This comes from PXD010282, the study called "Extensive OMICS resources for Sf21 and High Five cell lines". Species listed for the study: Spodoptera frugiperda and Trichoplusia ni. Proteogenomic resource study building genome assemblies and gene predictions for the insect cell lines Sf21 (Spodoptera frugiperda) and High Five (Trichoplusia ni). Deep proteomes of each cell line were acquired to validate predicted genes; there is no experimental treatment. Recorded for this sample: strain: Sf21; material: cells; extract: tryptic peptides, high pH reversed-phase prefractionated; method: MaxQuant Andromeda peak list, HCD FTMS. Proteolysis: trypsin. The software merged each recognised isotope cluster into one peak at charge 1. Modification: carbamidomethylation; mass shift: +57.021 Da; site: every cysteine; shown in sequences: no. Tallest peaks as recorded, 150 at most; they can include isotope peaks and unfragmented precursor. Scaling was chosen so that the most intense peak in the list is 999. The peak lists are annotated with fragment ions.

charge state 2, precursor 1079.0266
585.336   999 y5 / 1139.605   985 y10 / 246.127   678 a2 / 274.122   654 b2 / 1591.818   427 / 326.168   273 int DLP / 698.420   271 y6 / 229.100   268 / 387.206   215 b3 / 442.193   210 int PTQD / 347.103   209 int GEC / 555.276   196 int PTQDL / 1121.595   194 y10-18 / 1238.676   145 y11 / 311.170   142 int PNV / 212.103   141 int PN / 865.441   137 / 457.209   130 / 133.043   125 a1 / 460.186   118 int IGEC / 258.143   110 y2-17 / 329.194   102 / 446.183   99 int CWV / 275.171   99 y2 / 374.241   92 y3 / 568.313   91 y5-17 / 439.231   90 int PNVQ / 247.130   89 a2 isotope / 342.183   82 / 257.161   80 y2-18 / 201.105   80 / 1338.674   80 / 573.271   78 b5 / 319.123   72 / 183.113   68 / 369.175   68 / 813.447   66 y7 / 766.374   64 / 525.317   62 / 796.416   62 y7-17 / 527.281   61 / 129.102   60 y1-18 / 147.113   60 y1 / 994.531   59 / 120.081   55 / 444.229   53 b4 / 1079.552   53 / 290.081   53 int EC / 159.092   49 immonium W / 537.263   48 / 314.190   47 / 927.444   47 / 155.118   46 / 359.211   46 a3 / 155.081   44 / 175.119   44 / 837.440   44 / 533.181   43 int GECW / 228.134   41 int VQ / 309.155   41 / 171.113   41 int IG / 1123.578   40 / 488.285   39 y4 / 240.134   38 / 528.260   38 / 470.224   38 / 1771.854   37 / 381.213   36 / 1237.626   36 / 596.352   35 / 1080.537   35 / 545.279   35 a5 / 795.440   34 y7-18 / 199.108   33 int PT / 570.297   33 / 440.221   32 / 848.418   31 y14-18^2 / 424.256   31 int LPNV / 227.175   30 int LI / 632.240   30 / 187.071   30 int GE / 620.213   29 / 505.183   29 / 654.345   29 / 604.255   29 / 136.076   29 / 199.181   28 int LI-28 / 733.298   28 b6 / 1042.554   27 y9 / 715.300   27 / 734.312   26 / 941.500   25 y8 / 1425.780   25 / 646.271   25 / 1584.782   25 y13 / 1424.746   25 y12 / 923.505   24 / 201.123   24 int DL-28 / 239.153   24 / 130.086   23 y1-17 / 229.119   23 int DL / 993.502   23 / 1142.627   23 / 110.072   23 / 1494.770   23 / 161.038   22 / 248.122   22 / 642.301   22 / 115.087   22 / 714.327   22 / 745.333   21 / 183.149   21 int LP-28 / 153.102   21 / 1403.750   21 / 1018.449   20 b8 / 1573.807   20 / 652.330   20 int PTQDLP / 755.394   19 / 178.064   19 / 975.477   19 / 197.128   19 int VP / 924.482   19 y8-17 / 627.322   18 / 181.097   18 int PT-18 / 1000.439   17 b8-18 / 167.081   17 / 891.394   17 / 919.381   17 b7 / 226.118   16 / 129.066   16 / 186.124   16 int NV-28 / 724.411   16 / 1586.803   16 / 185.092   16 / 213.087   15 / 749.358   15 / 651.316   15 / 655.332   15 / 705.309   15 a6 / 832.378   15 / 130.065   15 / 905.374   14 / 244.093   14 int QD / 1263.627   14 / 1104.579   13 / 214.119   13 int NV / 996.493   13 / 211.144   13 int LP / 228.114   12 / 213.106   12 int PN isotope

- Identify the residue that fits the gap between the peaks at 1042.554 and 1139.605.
  Gap: 97.051 | Match: proline (P) | Residue mass: 97.053

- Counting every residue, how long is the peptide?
  The peptide has 18 residues.

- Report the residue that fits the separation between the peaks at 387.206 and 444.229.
  Peak-to-peak difference 57.023; matches glycine (G), residue mass 57.021.

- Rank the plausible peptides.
  CLIGECWVPTQDLPNVQK
Estimated confidence: 0.99

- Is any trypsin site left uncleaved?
  There are none.